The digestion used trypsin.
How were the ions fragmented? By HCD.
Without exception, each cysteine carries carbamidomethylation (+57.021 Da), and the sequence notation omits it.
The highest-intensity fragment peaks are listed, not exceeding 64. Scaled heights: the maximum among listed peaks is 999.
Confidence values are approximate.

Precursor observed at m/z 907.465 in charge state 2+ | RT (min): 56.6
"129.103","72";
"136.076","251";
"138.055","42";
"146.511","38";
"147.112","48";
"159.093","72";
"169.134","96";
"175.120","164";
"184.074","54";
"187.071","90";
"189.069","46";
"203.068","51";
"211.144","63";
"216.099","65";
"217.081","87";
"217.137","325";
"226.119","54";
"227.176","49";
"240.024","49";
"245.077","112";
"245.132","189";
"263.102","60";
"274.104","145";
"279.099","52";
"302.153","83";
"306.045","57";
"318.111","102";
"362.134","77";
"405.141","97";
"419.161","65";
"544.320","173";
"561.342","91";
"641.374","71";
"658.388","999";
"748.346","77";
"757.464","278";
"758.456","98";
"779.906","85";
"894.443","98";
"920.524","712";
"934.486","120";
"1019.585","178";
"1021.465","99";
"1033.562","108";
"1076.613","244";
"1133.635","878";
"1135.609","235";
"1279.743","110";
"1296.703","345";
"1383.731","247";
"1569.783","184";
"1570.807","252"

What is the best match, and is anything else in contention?
IMGESYGGVYVPTLTAR (very high)

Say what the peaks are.
136.076: immonium Y; 175.120: y1; 187.071: internal-GE; 189.069: internal-MG; 217.081: internal-ES; 217.137: a2; 245.132: b2; 274.104: internal-GES; 302.153: b3; 318.111: internal-MGE; 561.342: y5; 641.374: y6-NH3; 658.388: y6; 757.464: y7; 920.524: y8; 1019.585: y9; 1076.613: y10; 1133.635: y11; 1296.703: y12; 1383.731: y13; 1569.783: y15

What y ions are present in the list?
y1, y5, y6, y7, y8, y9, y10, y11, y12, y13 and y15.